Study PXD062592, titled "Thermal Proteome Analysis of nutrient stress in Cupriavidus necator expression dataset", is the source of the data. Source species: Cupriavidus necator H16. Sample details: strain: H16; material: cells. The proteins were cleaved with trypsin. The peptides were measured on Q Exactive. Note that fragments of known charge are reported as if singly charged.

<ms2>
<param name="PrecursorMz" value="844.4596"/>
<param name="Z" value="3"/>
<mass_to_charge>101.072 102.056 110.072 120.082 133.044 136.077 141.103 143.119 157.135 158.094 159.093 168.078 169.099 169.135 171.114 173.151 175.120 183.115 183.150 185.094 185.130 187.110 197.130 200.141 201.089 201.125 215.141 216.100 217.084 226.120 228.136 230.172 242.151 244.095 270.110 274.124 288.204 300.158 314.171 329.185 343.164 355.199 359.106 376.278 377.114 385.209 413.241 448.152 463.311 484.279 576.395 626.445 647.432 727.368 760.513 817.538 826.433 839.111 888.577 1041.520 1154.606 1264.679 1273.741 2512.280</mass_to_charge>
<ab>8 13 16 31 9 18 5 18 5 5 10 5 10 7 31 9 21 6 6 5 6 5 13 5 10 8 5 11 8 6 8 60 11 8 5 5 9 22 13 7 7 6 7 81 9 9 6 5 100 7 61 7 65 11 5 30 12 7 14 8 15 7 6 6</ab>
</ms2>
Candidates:
* VAELAGDAVTNIIC[Carbamidomethyl]SEAGLALSK[TMT6plex] 99%
Mods: carbamidomethylation on C14 and a TMT 6/10/11-plex tag on K23
Theoretical neutral mass: 2530.3515 Da
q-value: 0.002
From protein: ABC-type transporter, periplasmic component: HAAT family (livK2, Q0K7B6)
Species: Cupriavidus necator
Observed mass: 2530.357 Da
Stretches of unproven order: V1-A2, G6-A8, T10-N11, C14-E16
Fragment annotation: {"Imm-E": 102.056, "Imm-C(cam)": 133.044, "a2": 143.119, "internal-LA-CO": 157.135, "b2": 171.114, "internal-VT-H2O": 183.115, "internal-LA": 185.130, "internal-NI-CO": 200.141, "internal-AE": 201.089, "internal-VT": 201.125, "internal-TN": 216.100, "internal-SE": 217.084, "internal-NI": 228.136, "cleaved tag": 230.172, "internal-LAG": 242.151, "internal-AGD": 244.095, "internal-IC[Carbamidomethyl]": 274.124, "b3": 300.158, "internal-AEL": 314.171, "internal-TNI": 329.185, "internal-GDAV": 343.164, "internal-C[Carbamidomethyl]SE-H2O": 359.106, "y1": 376.278, "internal-C[Carbamidomethyl]SE": 377.114, "internal-AELA": 385.209, "b4": 413.241, "internal-C[Carbamidomethyl]SEA": 448.152, "y2": 463.311, "b5": 484.279, "y3": 576.395, "y4": 647.432, "b8": 727.368, "y5": 760.513, "y6": 817.538, "b9": 826.433, "y7": 888.577, "b11": 1041.520, "b12": 1154.606, "y10": 1264.679}